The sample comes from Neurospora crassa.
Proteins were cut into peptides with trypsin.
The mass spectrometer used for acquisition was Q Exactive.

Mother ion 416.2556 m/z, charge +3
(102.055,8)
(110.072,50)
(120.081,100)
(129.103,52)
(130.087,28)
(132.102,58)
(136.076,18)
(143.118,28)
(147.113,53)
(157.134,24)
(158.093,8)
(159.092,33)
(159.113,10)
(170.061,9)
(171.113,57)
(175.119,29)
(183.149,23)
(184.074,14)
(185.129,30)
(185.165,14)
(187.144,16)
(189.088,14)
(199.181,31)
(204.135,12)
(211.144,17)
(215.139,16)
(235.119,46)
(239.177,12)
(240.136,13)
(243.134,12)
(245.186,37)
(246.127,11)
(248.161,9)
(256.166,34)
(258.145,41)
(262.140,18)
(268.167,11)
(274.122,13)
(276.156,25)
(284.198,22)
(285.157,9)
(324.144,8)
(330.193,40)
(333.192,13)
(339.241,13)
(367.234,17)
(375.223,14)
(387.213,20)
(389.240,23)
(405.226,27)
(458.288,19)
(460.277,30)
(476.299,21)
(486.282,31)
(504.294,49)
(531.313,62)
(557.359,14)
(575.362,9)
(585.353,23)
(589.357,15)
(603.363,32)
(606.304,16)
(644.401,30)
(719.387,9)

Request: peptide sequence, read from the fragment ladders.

With m/z 416.2556 and charge 3+, the precursor has a neutral mass of 1245.745 Da.

Series: y; read from: C-terminus; start: water plus a proton (19.018):
y1 147.113: +128.095 = K
y2 276.156: +129.043 = E
y3 389.240: +113.084 = L/I
y4 460.277: +71.037 = A
y5 531.313: +71.036 = A
y6 644.401: +113.088 = L/I
Step from the last y ion to MH+: 602.35 = a gap (residues unknown)

b series, N-terminal end first, starting from the mass of a proton (1.007):
b2 235.119: +234.112 = perhaps A + Y, or F + S, or H + P (order unknown)
b4 405.226: +170.107 = perhaps A + V, or G + L/I (order unknown)
b5 504.294: +99.068 = V
b6 603.363: +99.069 = V

Partial sequence: (234.112 Da)(170.107 Da)VVLAALEK. Each L may be isoleucine.

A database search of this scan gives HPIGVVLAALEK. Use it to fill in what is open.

HP weighs 234.112, for the gap of 234.112.
IG weighs 170.106, for the gap of 170.107.
Total: 1245.745 Da calculated, 1245.745 Da from the precursor.

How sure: 99%
Explained peaks: y1 147.113 | y2 276.156 | y3 389.240 | y4 460.277 | y5 531.313 | y6 644.401 | b2 235.119 | b4 405.226 | b5 504.294 | b6 603.363 | y1-H2O 129.103 | y1-NH3 130.087 | y2-H2O 258.145 | b3-H2O 330.193 | b4-H2O 387.213 | b5-H2O 486.282 | b6-H2O 585.353 | a5 476.299 | internal GVV 256.166 | internal PIG 268.167 | internal VLA 284.198 | internal PIGV 367.234 | imm. E 102.055 | imm. H 110.072